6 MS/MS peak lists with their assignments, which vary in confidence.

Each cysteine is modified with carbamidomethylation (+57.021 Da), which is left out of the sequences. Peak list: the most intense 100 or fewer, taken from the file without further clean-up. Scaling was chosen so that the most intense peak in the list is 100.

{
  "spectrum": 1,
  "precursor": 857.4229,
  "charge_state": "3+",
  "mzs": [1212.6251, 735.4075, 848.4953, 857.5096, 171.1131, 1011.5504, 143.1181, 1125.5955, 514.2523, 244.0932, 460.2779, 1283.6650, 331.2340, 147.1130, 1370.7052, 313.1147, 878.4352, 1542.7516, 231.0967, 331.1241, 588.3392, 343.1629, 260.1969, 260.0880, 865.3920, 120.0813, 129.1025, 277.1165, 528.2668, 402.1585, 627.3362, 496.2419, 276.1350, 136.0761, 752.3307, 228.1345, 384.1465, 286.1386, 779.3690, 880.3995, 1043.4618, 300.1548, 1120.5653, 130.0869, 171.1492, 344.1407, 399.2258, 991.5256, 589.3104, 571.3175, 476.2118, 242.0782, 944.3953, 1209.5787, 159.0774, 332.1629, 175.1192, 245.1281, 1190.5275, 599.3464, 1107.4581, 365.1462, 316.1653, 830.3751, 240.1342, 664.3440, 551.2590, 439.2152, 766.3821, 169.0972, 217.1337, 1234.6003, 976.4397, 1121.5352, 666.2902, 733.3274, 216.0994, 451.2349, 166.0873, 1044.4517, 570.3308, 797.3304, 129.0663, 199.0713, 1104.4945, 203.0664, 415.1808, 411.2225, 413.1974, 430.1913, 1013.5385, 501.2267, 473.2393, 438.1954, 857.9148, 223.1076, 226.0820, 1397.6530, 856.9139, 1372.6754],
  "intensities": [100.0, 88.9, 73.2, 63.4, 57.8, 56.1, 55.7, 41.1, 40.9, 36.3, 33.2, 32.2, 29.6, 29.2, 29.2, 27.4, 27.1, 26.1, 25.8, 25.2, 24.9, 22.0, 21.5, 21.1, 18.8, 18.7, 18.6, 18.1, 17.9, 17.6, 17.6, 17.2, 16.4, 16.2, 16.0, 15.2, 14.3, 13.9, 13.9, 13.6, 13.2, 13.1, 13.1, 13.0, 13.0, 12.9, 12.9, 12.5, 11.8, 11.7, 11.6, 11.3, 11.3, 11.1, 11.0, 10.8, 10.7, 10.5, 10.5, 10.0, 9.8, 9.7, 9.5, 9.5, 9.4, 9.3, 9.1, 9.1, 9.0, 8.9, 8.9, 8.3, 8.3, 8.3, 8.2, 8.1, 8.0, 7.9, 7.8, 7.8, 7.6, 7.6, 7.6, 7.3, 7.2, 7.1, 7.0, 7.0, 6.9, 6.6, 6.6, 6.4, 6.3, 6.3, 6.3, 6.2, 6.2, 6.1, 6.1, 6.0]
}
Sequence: unknown

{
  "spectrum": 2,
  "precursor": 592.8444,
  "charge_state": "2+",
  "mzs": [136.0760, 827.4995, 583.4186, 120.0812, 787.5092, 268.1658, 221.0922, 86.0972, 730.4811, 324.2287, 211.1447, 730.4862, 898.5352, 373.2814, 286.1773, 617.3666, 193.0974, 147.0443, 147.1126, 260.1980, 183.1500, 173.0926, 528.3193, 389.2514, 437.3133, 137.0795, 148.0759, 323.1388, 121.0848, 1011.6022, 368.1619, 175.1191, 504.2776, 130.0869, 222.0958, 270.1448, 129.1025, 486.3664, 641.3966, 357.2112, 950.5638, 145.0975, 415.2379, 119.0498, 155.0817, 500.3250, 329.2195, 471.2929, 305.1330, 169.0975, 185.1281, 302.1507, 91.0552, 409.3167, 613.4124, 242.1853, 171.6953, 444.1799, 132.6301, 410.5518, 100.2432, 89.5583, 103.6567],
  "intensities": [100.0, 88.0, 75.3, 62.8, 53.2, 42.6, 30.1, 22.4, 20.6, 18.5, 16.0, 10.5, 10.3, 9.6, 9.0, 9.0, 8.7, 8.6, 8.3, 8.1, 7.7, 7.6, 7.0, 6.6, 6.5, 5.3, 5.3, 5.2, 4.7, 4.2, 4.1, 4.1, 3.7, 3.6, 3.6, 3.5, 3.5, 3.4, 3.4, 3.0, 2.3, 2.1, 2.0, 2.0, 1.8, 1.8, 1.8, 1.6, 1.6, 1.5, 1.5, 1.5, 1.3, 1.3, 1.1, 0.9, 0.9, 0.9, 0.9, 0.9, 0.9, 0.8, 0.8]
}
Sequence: unknown

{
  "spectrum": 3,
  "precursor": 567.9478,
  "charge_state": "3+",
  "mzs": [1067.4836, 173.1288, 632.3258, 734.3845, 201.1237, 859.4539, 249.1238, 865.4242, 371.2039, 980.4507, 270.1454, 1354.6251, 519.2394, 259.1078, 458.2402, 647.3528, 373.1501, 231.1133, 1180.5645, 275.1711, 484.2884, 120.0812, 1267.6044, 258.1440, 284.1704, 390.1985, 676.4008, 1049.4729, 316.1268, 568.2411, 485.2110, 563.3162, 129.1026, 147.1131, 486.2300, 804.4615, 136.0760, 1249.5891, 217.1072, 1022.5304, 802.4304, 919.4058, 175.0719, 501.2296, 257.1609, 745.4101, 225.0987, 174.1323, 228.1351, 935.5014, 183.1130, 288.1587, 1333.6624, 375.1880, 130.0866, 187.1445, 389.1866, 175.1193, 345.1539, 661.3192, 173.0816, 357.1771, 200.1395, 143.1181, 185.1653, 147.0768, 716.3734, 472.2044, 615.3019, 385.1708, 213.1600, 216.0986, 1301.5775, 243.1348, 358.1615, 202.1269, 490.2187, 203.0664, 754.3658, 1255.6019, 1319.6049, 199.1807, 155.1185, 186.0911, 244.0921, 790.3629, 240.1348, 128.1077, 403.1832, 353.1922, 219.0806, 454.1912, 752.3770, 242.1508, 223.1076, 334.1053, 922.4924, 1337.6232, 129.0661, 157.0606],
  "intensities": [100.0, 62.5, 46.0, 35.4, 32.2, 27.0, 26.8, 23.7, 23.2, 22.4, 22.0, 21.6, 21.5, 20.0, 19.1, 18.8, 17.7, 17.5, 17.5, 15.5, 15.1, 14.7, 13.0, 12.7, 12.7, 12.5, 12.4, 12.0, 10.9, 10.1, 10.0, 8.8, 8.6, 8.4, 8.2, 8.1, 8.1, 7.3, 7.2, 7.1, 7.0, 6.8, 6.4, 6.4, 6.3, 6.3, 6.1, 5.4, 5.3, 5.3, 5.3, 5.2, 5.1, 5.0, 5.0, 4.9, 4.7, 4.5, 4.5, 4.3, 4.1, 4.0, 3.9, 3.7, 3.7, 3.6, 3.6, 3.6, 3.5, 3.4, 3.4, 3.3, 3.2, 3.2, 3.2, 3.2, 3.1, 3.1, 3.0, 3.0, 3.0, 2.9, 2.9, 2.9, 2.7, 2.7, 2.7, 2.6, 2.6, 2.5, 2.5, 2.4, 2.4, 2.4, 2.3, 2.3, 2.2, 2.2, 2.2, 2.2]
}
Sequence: no peptide assigned

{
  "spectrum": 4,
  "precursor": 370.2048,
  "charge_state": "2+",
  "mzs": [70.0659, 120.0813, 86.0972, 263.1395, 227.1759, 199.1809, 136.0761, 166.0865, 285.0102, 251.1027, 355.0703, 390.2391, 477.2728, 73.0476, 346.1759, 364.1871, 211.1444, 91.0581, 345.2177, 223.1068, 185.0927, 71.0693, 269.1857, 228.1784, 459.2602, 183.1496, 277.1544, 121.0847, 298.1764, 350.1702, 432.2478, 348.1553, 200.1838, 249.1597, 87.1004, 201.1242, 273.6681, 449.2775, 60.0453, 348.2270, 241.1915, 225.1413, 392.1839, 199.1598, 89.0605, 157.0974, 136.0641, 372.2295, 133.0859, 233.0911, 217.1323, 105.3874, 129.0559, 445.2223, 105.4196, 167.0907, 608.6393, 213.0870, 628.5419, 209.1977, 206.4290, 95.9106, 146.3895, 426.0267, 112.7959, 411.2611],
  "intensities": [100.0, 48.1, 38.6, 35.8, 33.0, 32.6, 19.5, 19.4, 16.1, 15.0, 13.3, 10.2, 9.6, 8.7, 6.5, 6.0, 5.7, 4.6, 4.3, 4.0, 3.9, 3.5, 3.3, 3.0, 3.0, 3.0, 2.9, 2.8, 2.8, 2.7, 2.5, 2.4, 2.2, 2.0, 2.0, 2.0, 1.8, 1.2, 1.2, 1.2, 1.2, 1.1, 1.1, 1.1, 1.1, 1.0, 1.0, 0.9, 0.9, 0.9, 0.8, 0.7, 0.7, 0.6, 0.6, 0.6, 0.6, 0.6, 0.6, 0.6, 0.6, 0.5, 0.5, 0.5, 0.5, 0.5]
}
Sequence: none found

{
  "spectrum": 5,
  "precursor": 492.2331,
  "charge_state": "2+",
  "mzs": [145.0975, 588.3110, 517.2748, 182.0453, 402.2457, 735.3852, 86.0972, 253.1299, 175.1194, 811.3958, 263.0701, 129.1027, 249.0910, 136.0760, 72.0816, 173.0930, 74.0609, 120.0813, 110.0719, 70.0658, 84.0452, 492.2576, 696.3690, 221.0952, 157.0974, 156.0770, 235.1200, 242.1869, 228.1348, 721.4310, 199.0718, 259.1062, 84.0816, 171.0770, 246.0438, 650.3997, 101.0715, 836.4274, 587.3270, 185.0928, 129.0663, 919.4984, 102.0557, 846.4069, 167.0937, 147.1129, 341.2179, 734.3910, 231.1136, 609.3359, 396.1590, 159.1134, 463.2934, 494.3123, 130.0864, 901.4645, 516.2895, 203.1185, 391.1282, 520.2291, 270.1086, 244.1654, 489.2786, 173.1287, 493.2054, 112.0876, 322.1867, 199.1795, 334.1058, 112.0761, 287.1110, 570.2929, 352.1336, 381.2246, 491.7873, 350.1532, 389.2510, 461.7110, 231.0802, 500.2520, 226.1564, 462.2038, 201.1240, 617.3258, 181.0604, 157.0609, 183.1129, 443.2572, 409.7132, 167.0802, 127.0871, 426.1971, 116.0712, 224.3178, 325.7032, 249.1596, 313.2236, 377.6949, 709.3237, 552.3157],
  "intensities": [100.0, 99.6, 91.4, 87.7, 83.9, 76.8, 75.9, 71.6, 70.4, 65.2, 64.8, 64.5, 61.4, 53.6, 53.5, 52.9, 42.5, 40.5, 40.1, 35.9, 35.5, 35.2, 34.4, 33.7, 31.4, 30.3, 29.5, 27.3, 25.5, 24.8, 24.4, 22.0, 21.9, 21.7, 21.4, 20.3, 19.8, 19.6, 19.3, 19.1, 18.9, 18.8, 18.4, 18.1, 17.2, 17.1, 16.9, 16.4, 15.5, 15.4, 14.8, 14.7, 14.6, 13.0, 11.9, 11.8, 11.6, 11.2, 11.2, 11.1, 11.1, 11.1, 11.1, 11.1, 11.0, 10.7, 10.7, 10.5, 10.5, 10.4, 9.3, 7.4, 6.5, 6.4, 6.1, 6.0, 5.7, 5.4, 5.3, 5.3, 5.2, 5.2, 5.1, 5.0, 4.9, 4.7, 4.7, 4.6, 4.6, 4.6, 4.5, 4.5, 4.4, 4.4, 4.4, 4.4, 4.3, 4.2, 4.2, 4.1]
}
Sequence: none found

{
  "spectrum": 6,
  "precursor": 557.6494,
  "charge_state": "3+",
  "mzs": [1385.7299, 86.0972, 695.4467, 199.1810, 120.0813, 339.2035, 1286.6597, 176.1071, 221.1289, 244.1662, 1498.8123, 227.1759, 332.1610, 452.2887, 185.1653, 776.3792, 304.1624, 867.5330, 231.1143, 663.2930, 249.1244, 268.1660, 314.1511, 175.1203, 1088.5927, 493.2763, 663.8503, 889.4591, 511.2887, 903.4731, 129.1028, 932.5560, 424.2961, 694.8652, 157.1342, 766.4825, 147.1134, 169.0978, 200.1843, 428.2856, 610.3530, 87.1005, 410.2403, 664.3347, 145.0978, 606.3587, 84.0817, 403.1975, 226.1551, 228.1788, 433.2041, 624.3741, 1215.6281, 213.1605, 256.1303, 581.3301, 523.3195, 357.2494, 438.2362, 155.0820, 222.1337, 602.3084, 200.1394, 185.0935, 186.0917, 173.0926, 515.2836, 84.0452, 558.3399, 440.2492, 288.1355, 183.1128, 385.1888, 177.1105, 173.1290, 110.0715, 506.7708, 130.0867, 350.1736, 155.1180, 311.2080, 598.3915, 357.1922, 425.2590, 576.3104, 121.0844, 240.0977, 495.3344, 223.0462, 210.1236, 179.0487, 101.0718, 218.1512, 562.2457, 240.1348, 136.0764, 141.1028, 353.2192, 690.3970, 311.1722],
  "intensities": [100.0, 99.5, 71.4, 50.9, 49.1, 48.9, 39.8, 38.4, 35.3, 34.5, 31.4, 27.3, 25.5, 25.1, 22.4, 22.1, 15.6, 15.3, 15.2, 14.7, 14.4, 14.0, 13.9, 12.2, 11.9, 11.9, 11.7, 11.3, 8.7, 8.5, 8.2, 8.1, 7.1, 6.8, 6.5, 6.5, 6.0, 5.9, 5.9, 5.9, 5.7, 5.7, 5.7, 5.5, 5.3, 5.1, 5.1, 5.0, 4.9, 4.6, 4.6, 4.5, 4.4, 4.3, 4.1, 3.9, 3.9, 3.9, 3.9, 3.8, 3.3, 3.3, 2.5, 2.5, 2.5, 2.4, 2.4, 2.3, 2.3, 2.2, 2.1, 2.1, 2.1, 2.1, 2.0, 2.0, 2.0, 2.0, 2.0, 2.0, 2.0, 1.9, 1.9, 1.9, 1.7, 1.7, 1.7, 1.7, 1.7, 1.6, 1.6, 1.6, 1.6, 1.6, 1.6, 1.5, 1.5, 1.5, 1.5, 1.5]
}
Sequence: unknown

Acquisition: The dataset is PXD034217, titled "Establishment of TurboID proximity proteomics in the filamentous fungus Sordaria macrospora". Species: Sordaria macrospora. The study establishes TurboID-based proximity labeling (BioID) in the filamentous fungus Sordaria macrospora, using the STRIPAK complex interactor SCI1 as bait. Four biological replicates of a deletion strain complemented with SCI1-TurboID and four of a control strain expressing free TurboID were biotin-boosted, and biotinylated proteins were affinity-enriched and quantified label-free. Mycelium ground in liquid nitrogen, lysed, SDS-denatured; biotinylated proteins enriched on Strep-Tactin Sepharose, short SDS-PAGE, in-gel trypsin digest, C18 StageTips; nanoLC C18 50 cm, Q Exactive HF, HCD, label-free quantification (MaxQuant). Digestion was done with trypsin. Acquired on Q Exactive HF. These are deconvoluted peaks, so an ion of higher charge, the precursor included, can appear at its 1+ m/z.